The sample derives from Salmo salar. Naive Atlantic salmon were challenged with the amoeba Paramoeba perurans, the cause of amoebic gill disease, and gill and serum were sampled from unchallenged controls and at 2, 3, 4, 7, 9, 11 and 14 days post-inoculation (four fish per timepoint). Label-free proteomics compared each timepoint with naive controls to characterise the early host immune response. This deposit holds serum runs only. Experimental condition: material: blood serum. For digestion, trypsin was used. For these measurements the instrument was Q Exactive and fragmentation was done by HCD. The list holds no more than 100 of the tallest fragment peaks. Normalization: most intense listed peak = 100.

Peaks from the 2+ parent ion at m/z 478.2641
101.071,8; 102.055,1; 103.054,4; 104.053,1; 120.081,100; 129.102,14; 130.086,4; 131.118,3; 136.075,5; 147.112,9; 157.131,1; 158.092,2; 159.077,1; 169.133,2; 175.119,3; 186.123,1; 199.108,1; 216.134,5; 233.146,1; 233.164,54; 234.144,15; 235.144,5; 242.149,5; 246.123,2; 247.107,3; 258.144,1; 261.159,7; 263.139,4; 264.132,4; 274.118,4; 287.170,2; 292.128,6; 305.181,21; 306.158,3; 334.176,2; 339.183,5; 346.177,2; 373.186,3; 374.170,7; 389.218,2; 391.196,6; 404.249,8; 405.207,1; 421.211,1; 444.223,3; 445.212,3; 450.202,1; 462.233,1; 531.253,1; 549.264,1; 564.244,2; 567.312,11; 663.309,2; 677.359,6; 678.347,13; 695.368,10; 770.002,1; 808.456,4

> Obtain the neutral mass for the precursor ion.
A neutral mass of 954.514 Da follows from (m/z − 1.00728) × 2.

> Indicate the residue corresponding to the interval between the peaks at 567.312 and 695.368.
Here the gap is 128.056, a match for glutamine (Q) with its residue mass of 128.059.

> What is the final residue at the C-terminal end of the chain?
K, that is, lysine.

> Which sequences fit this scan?
FLQYVASK, 99%

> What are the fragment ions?
101.071 (imm. Q), 120.081 (imm. F), 129.102 (y(1)-H2O), 130.086 (y(1)-NH3), 136.075 (imm. Y), 147.112 (y(1)), 159.077 (int. AS), 216.134 (y(2)-H2O), 233.164 (a(2)), 234.144 (y(2)), 235.144 (int. YV-CO), 242.149 (int. LQ), 258.144 (int. VAS), 261.159 (b(2)), 263.139 (int. YV), 264.132 (int. QY-CO), 287.170 (y(3)-H2O), 292.128 (int. QY), 305.181 (y(3)), 334.176 (int. YVA), 339.183 (y(6)-H2O 2+), 389.218 (b(3)), 391.196 (int. QYV), 404.249 (y(4)), 462.233 (int. QYVA), 567.312 (y(5)), 677.359 (y(6)-H2O), 678.347 (y(6)-NH3), 695.368 (y(6)), 808.456 (y(7))

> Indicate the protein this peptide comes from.
Alpha-1,4 glucan phosphorylase (pygma, B5DG55), residues 411 to 418.

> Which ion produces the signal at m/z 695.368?
The peak at m/z 695.368 is the ion y(6), which here means the last 6 residues (QYVASK), charge 1+.

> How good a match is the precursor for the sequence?
Since the calculated m/z is 478.2660, the error works out to -4.0 ppm.